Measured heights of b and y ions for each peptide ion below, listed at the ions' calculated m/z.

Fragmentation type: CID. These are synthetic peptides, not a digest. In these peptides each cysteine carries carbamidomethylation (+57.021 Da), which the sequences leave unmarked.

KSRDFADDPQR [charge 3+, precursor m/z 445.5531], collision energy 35
[175.119,30] y1
[200.619,70] y3^2
[244.135,50] b4^2
[258.132,30] y4^2
[303.178,30] y2
[315.646,10] y5^2
[317.669,10] b5^2
[353.188,90] b6^2
[400.230,999] y3
[410.701,200] b7^2
[424.698,70] y7^2
[468.215,689] b8^2
[487.262,70] b4
[515.257,160] y4
[516.741,40] b9^2
[560.263,30] y9^2
[580.770,30] b10^2
[603.779,300] y10^2
[630.284,160] y5
[701.321,20] y6
[848.390,60] y7
[935.422,10] b8

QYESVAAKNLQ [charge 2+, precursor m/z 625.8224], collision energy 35
[260.160,55] y2
[292.129,68] b2
[372.224,27] y7^2
[374.203,96] y3
[415.740,27] y8^2
[421.172,96] b3
[439.224,27] b8^2
[480.261,96] y9^2
[496.246,82] b9^2
[502.298,410] y4
[508.204,68] b4
[552.788,233] b10^2
[561.793,192] y10^2
[573.336,588] y5
[607.272,602] b5
[644.373,999] y6
[678.309,123] b6
[743.441,233] y7
[749.346,110] b7
[830.473,274] y8
[877.441,55] b8
[959.516,219] y9
[991.484,68] b9
[1104.568,520] b10
[1122.579,27] y10

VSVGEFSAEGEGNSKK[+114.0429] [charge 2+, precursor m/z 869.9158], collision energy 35
[261.156,130] y1
[286.176,40] b3
[343.198,20] b4
[389.251,100] y2
[472.240,90] b5
[476.283,170] y3
[481.731,10] y8^2
[560.765,20] y10^2
[590.326,130] y4
[619.309,50] b6
[634.299,60] y11^2
[647.347,659] y5
[698.821,50] y12^2
[706.341,60] b7
[727.331,450] y13^2
[739.842,10] b15^2
[776.390,90] y6
[777.378,789] b8
[820.382,160] y15^2
[833.411,999] y7
[906.420,160] b9
[962.454,440] y8
[963.442,110] b10
[1033.491,440] y9
[1092.484,120] b11
[1120.523,719] y10
[1149.506,40] b12
[1263.549,90] b13
[1267.591,500] y11
[1350.581,50] b14
[1396.634,60] y12
[1453.655,120] y13
[1478.676,240] b15
[1552.724,20] y14

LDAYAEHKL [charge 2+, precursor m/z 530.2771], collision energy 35
[229.118,389] b2
[260.197,133] y2
[299.171,11] y5^2
[300.155,233] b3
[380.703,89] y6^2
[397.256,222] y3
[416.222,999] y7^2
[463.219,67] b4
[464.730,799] b8^2
[473.735,755] y8^2
[597.336,611] y5
[663.298,44] b6
[760.399,344] y6
[800.357,144] b7
[831.436,444] y7
[928.452,178] b8
[946.463,144] y8